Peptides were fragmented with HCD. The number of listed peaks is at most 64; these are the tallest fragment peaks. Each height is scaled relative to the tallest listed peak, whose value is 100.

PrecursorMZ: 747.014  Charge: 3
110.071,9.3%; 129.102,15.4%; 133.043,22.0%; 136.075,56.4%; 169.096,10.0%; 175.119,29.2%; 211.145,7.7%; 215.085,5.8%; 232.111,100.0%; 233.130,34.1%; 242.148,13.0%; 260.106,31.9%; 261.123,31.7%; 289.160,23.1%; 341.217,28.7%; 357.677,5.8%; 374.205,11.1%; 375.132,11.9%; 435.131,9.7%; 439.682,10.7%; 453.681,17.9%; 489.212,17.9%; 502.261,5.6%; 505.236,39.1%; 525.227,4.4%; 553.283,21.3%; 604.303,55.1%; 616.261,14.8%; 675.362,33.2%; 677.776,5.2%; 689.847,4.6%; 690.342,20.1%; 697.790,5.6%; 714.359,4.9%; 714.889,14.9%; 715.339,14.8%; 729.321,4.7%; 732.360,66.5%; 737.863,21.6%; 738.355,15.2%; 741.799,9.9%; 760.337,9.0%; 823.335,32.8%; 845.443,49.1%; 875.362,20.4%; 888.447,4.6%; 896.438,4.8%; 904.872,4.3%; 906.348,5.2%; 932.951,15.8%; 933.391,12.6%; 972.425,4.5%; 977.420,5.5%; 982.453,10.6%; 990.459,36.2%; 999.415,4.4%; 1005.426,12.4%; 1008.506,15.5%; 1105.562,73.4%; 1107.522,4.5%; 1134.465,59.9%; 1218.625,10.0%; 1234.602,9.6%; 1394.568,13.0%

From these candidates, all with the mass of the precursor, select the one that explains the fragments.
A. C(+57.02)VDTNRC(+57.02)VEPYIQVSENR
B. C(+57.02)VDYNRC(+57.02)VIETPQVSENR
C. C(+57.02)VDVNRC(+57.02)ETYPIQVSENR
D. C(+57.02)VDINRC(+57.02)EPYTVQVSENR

Answer A: C(+57.02)VDTNRC(+57.02)VEPYIQVSENR. The b and y ion matches total 21 for A, 9 for B, 15 for C and 9 for D.

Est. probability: 99%
Fragment assignments: 232.111 = a(2); 1105.562 = y(9); 732.360 = y(6); 1134.465 = b(9); 136.075 = Y immonium; 604.303 = y(5); 845.443 = y(7); 505.236 = y(4); 990.459 = y(16)^2; 233.130 = internal PY-CO; 260.106 = b(2); 261.123 = internal PY; 175.119 = y(1); 341.217 = internal IQV; 289.160 = y(2); 133.043 = a(1); 553.283 = y(9)^2; 453.681 = b(7)^2; 932.951 = y(15)^2; 1008.506 = y(8); 738.355 = y(12)-H2O^2; 715.339 = y(6)-NH3; 616.261 = b(10)^2; 242.148 = internal IQ; 1394.568 = b(11); 1005.426 = b(8); 375.132 = b(3); 374.205 = internal PYI; 1234.602 = y(10); 357.677 = y(6)-H2O^2; 697.790 = b(11)^2; 502.261 = internal PYIQ; 977.420 = a(8); 906.348 = b(7); 714.359 = y(6)-H2O